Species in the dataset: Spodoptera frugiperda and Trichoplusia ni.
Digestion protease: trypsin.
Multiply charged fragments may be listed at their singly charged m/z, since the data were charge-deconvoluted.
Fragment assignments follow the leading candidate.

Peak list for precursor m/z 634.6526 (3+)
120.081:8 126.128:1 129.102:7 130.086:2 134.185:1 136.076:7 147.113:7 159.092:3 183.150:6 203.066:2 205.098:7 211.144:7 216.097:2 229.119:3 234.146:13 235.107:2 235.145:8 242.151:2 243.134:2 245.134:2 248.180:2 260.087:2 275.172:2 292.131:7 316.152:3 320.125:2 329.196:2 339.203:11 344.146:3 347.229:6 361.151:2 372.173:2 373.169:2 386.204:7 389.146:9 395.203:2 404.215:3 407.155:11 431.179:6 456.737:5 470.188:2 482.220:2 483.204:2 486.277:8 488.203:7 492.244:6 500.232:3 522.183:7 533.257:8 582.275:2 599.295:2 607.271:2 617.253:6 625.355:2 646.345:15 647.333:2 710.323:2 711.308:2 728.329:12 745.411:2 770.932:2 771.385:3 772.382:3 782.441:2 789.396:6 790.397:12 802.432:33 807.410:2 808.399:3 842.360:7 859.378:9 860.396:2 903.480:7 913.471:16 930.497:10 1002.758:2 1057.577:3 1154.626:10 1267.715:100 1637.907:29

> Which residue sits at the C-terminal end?
Lysine [K].

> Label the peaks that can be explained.
mz,ion
129.102,y1-H2O
130.086,y1-NH3
147.113,y1
159.092,immonium W
275.172,y2
386.204,y3-H2O
404.215,y3
482.220,b4-H2O
483.204,b4-NH3
500.232,b4
533.257,y4
582.275,b5-NH3
599.295,b5
646.345,y5
710.323,b6-H2O
711.308,b6-NH3
745.411,y6
802.432,y7
842.360,b7-NH3
859.378,b7
913.471,y8-NH3
930.497,y8

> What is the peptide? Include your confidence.
QNAWVEMLQGVLEEQK
Reliability: almost certain

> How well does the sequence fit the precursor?
The error is +0.4 ppm, given a calculated m/z of 634.6524.

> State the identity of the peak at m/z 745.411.
It is y6 at m/z 745.411: the last 6 residues (VLEEQK), charge 1+.